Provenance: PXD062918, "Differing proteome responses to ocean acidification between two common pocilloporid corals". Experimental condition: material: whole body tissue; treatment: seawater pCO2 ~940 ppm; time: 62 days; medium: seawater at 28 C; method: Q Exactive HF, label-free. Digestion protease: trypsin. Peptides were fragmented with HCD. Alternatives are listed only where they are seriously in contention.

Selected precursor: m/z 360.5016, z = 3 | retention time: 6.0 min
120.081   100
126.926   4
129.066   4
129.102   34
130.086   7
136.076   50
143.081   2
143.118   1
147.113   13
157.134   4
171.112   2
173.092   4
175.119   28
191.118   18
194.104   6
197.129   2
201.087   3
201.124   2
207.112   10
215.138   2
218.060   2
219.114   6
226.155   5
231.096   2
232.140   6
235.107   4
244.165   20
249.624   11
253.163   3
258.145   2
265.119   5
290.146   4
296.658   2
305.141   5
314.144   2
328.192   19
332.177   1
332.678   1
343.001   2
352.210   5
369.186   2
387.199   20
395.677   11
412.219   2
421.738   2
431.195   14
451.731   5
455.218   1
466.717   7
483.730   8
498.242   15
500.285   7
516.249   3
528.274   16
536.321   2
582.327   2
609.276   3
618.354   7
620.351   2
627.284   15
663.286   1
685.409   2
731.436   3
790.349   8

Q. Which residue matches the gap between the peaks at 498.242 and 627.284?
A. A gap of 129.042 fits glutamate (E), residue mass 129.043.

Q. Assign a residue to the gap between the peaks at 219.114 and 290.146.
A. The residue matching the gap of 71.032 is alanine (A), residue mass 71.037.

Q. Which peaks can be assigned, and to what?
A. imm F 120.081; imm Y 136.076; int. AA 143.081; y1 175.119; a2 191.118; int. AY-CO 207.112; b2 219.114; y2 232.140; int. AY 235.107; y4²⁺ 249.624; b3 290.146; y5-H2O²⁺ 305.141; y5²⁺ 314.144; y6²⁺ 395.677; y7²⁺ 431.195; y8²⁺ 466.717; y4 498.242; y5-H2O 609.276; y5 627.284; y6 790.349

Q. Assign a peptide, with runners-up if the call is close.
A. FAAYEHEGR (secure)

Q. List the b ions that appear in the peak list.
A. b2 and b3.

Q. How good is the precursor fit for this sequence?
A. Against the calculated m/z of 360.5017, the error is -0.2 ppm.

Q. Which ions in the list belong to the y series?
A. y1, y2, y4, y5, y6, y7 and y8.